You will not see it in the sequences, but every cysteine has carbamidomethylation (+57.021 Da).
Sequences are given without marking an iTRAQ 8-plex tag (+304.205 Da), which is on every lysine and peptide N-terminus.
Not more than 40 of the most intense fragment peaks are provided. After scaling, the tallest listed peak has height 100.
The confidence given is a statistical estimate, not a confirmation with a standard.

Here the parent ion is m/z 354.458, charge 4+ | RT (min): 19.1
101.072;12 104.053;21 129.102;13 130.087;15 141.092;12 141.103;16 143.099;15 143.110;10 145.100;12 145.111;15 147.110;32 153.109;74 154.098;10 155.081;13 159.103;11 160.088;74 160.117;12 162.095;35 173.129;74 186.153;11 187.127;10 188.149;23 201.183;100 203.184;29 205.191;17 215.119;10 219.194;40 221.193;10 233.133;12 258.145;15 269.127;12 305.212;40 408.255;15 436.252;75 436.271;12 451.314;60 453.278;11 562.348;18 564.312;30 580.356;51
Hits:
* MQASIEK, near certain
PTMs: only the fixed ones
Calculated monoisotopic mass: 1413.8111 Da
Bond coverage: 4 of 6
Organism: Mus musculus
Stretches of unproven order: A3-I5
Peak assignments: 451.314 (y1), 580.356 (y2), 436.252 (b1), 564.312 (b2), 562.348 (y2-H2O), 408.255 (a1), 101.072 (Imm-Q), 104.053 (Imm-M), 305.212 (intact tag)

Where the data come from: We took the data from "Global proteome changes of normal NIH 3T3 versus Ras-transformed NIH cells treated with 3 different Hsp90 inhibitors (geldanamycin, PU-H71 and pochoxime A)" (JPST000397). The sample material stems from Mus musculus. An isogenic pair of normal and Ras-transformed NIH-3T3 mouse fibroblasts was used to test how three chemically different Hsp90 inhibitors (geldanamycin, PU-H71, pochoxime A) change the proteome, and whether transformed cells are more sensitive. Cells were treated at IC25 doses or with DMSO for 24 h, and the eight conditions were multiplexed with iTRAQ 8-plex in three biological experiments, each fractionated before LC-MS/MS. Digestion of the proteins employed trypsin. Mass spectrometer used: TripleTOF 5600.